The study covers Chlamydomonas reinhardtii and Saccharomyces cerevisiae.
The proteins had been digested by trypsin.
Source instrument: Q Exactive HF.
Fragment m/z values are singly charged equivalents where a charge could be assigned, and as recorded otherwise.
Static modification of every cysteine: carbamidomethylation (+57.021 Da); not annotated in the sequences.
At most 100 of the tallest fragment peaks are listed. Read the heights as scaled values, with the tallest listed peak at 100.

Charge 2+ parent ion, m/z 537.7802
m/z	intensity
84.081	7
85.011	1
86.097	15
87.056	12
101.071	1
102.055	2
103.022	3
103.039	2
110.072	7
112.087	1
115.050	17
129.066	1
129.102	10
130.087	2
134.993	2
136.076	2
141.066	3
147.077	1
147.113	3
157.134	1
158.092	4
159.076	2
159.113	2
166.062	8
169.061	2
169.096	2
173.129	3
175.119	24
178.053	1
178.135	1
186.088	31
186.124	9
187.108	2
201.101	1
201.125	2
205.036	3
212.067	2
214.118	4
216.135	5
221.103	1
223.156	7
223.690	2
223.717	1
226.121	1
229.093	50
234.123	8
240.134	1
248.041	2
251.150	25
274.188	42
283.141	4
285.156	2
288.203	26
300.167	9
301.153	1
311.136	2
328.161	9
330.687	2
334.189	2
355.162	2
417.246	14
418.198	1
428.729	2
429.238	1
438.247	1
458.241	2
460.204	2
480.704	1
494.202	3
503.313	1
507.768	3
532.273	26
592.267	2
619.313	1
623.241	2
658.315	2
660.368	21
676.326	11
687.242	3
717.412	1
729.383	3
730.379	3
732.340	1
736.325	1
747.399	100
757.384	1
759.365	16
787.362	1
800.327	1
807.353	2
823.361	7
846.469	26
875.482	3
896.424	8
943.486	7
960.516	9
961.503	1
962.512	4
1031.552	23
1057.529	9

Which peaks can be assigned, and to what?
175.119 (y1+ +R), 288.203 (y2+ +L), 417.246 (y3+ +E), 532.273 (y4+ +D), 660.368 (y5+ +K), 330.687 (y5++), 747.399 (y6+ +S), 846.469 (y7+ +V), 960.516 (y8+ +N), 115.050 (b1+ +(+43.01)-A), 229.093 (b2+ +N), 328.161 (b3+ +V), 658.315 (b6+ +SKD), 787.362 (b7+ +E), 158.092 (y1-NH3+), 729.383 (y6-H2O+), 730.379 (y6-NH3+), 943.486 (y8-NH3+), 212.067 (b2-NH3+), 311.136 (b3-NH3+), 87.056 (a1+), 201.101 (a2+), 300.167 (a3+), 759.365 (a7+), 159.113 (internal VS-CO), 169.096 (internal VS-H2O), 186.124 (internal NV-CO), 187.108 (internal VS), 214.118 (internal NV), 216.135 (internal SK), 283.141 (internal NVS-H2O), 301.153 (internal NVS), 460.204 (internal SKDE), 84.081 (imm. K-NH3), 86.097 (imm. L/I), 102.055 (imm. E), 112.087 (imm. R-NH3)

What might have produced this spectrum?
(+43.01)-ANVSKDELR (strong, 85%)

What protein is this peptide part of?
Small ribosomal subunit protein eS24A (RPS24A, P0CX31, Saccharomyces cerevisiae), residues 33 to 41.

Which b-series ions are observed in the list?
b1, b2, b3, b6 and b7.

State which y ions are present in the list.
y1, y2, y3, y4, y5, y6, y7 and y8.